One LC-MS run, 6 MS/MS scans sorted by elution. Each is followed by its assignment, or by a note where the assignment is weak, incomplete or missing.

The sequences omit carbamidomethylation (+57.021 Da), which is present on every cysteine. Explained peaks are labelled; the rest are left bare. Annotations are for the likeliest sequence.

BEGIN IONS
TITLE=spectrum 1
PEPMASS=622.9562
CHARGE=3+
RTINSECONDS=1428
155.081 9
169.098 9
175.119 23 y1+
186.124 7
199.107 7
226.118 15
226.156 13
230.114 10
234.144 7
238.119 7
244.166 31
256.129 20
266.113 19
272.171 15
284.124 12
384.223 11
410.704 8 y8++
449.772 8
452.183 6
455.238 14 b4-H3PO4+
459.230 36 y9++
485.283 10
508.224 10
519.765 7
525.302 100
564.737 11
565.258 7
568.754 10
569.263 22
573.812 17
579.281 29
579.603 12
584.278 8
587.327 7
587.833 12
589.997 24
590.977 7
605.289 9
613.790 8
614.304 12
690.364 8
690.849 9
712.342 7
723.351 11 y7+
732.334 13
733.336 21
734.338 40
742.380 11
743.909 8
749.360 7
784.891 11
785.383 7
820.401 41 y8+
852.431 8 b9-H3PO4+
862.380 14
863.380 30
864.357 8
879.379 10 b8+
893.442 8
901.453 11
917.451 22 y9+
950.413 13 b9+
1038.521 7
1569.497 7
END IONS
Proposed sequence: RNTT(ph)PTGAAPPAGMTSTR
Confidence: possible, 60%
Other candidates: RNT(ph)TPTGAAPPAGMTSTR - unlikely, 20%; RNTTPT(ph)GAAPPAGMTSTR - unlikely, 10%
Protein: Microtubule-associated protein 4 (Map4, P27546); Position in protein: 844-861

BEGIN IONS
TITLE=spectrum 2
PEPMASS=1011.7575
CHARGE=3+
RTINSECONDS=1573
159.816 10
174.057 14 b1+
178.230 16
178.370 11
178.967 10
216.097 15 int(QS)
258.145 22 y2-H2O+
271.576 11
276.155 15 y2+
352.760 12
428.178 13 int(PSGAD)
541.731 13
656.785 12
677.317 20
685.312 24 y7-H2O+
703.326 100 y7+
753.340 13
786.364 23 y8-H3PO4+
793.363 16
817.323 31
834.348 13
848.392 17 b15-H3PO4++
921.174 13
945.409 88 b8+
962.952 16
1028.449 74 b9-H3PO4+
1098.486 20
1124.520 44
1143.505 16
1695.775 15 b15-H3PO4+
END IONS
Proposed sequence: (ac)-MEEGGRDKT(ph)PVQSQQPSATT(ph)PSGADEK
Confidence: possible, 40%
Other candidates: (ac)-MEEGGRDKTPVQS(ph)QQPSATT(ph)PSGADEK - unlikely, 35%; none of these - unlikely, 25%

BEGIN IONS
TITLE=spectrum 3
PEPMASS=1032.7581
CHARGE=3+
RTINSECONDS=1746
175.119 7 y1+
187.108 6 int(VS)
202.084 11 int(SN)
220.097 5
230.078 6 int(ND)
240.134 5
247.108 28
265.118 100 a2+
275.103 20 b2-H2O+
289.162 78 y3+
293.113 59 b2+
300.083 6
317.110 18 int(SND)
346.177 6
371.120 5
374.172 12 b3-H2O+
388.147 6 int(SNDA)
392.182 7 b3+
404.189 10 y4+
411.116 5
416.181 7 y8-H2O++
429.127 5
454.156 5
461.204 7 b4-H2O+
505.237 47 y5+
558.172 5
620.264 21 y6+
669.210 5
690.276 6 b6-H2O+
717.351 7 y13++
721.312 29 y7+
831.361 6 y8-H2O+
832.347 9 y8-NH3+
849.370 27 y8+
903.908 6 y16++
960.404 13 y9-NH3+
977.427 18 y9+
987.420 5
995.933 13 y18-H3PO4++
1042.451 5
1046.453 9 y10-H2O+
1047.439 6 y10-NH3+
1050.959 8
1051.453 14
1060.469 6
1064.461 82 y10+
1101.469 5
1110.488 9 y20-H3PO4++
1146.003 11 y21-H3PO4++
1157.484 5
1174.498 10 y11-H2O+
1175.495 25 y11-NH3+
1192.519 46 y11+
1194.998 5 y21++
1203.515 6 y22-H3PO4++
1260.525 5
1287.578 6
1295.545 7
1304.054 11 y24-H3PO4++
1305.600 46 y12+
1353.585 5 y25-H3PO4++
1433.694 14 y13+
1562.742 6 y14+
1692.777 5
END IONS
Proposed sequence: EYVSNDATQS(ph)DDEEKLQSQQTDTDGGR
Confidence: probable, 95%
Bond coverage: 17 of 26; Protein: WD repeat-containing protein 44 (Wdr44, Q6NVE8); Position in protein: 396-422

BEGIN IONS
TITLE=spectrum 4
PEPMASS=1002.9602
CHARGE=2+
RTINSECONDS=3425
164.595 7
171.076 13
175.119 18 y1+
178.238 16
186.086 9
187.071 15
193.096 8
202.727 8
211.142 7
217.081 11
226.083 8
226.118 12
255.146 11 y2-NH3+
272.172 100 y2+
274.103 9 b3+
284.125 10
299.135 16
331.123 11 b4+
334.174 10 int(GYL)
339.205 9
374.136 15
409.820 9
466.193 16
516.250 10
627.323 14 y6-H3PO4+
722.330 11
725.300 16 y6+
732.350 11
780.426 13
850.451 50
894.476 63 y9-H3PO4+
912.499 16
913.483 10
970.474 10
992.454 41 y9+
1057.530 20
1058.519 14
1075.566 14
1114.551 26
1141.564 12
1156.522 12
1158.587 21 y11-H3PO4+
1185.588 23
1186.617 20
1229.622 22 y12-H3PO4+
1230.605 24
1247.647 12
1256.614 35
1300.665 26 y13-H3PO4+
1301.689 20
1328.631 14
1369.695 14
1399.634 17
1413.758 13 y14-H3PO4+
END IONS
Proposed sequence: GSEGYLAATYPAVGQTS(ph)PR
Confidence: probable, 95%
Bond coverage: 6 of 18; Protein: Neurofibromin (Nf1, Q04690); Position in protein: 2501-2519

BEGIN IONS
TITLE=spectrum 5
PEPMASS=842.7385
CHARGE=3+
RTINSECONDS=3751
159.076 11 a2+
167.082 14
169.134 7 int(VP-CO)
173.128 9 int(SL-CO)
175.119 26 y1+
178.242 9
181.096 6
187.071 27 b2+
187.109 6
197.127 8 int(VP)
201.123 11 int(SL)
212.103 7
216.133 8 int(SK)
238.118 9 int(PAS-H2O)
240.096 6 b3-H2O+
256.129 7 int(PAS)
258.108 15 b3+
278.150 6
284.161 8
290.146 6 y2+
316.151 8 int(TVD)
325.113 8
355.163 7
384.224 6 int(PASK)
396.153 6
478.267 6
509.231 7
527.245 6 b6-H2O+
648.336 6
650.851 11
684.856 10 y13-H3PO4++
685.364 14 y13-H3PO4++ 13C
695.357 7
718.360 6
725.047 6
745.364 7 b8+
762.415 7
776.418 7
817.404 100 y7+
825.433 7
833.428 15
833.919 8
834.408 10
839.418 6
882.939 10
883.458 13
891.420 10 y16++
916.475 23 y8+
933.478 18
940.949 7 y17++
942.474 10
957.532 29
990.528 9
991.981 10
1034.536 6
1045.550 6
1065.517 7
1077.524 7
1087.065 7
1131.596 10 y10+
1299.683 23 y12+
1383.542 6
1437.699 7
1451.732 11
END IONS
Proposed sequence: ADASSLTVDVTS(ph)PASKVPTTVEDR
Confidence: confident, 98%
Bond coverage: 10 of 23; Protein: Golgi reassembly-stacking protein 2 (Gorasp2, Q99JX3); Position in protein: 407-430

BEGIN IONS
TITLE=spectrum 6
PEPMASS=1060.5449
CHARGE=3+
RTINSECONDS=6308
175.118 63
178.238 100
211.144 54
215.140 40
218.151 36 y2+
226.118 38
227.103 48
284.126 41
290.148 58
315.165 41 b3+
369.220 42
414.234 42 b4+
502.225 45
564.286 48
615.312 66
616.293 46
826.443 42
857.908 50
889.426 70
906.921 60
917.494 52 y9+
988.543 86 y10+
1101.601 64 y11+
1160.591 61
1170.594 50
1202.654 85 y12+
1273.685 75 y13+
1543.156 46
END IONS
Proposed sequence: LSNVSSSGSINLLES(ph)PQLATLAEDVTAALAK
Confidence: possible, 45%
Other candidates: LSNVSSS(ph)GSINLLESPQLATLAEDVTAALAK - unlikely, 15%; LSNVSSSGS(ph)INLLESPQLATLAEDVTAALAK - unlikely, 15%; LSNVSS(ph)SGSINLLESPQLATLAEDVTAALAK - unlikely, 10%; none of these - unlikely, 15%
Protein: Microtubule-associated protein 2 (Map2, P20357); Position in protein: 1795-1825

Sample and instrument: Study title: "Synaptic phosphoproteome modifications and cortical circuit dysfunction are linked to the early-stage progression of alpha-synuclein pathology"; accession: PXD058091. Sample: Mus musculus. Mice were injected in the cortex or striatum with mouse alpha-synuclein preformed fibrils (PFFs) or monomeric alpha-synuclein as control to model early synucleinopathy. Phosphoproteomics of sensorimotor cortex homogenates 3 months post-injection compares PFF- versus monomer-injected animals for each injection site. Conditions of this sample: strain: C57; material: sensorimotor cortex homogenate; treatment: alpha-synuclein preformed fibrils; time: 3 months post-injection; extract: phosphopeptide enrichment (PolyMAC). Cleavage enzyme: trypsin. How were the spectra acquired? On Orbitrap Fusion Lumos, using HCD.